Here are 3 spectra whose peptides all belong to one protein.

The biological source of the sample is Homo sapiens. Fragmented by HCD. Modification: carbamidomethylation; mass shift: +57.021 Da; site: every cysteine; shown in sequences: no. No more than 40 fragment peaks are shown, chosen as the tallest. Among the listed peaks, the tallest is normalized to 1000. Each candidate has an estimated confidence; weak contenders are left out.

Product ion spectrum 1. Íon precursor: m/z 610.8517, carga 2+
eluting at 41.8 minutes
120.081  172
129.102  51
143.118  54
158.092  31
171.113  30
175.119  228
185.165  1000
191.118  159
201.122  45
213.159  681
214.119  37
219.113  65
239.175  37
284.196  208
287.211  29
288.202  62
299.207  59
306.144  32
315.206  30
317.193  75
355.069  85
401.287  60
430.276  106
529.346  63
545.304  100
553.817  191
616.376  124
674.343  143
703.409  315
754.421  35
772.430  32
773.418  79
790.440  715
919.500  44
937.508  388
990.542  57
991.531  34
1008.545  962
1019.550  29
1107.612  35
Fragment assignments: y(1) +R at 175.119, y(2) +L at 288.202, y(3) +L at 401.287, y(4) +Q at 529.346, y(5) +S at 616.376, y(6) +S at 703.409, y(7) +S at 790.440, y(8) +F at 937.508, y(9) +A at 1008.545, y(10) +V at 1107.612, b(2) +LV at 213.159, b(3) +A at 284.196, y(1)-NH3 at 158.092, y(7)-H2O at 772.430, y(7)-NH3 at 773.418, y(8)-H2O at 919.500, y(9)-H2O at 990.542, y(10)-H2O++ at 545.304, b(7)-H2O at 674.343, a(2) at 185.165, internal VA-CO at 143.118, internal VA at 171.113, internal AF-CO at 191.118, internal AF at 219.113, internal AFS at 306.144, imm. F at 120.081
Candidates:
1) LVAFSSSQLLR (very strong, 99%)

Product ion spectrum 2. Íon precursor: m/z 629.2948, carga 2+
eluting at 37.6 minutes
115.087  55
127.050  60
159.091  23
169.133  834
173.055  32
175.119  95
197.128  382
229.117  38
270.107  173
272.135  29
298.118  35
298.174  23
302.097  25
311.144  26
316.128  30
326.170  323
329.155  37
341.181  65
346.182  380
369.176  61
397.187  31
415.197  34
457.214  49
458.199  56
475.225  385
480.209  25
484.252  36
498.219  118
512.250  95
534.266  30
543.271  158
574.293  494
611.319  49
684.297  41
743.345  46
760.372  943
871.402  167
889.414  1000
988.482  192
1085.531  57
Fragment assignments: y(1) +R at 175.119, y(3) +GN at 346.182, y(4) +E at 475.225, y(5) +V at 574.293, y(6) +W at 760.372, y(7) +E at 889.414, y(8) +V at 988.482, y(9) +P at 1085.531, y(9)++ at 543.271, b(2) +GD at 173.055, b(3) +P at 270.107, b(4) +V at 369.176, b(5) +E at 498.219, b(6) +W at 684.297, y(2)-NH3 at 272.135, y(3)-NH3 at 329.155, y(4)-H2O at 457.214, y(4)-NH3 at 458.199, y(6)-NH3 at 743.345, y(7)-H2O at 871.402, y(9)-H2O++ at 534.266, b(5)-H2O at 480.209, a(4) at 341.181, internal PV-CO at 169.133, internal PV at 197.128, internal VE at 229.117, internal EW-H2O at 298.118, internal EW at 316.128, internal PVE at 326.170, internal VEW-H2O at 397.187, internal VEW at 415.197, internal PVEW at 512.250, internal PVEWV at 611.319, imm. W at 159.091
Candidates:
1) GDPVEWVEGNR (very strong, 99%)

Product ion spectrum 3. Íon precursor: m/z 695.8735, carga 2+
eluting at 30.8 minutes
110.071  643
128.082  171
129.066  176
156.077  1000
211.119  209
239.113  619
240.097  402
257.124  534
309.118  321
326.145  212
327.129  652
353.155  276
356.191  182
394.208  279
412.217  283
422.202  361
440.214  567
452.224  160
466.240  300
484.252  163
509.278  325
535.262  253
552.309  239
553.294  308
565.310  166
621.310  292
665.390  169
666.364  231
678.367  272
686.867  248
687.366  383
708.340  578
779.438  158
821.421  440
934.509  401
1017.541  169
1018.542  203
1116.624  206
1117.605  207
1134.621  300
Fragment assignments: y(1) +H at 156.077, y(3) +VT at 356.191, y(4) +Q at 484.252, y(5) +H at 621.310, y(6) +S at 708.340, y(7) +L at 821.421, y(8) +L at 934.509, b(2) +QQ at 257.124, b(10) at 1134.621, y(4)-H2O at 466.240, b(2)-H2O at 239.113, b(2)-NH3 at 240.097, b(3)-H2O at 326.145, b(3)-NH3 at 327.129, b(4)-NH3 at 440.214, b(5)-H2O at 552.309, b(5)-NH3 at 553.294, b(6)-H2O at 665.390, b(9)-H2O at 1017.541, b(9)-NH3 at 1018.542, b(9)-H2O++ at 509.278, b(10)-H2O at 1116.624, b(10)-NH3 at 1117.605, precursor-H2O++ at 686.867, precursor-NH3++ at 687.366, internal SHQ at 353.155, internal SHQV at 452.224, imm. H at 110.071
Candidates:
1) QQSLLLSHQVTH (very strong, 99%)

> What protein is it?
Zinc finger protein 169 (ZNF169, Q14929).

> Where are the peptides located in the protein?
LVAFSSSQLLR (98-108), GDPVEWVEGNR (170-180), QQSLLLSHQVTH (385-396).

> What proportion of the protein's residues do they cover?
The protein has 603 residues and they cover 34 of them (6%).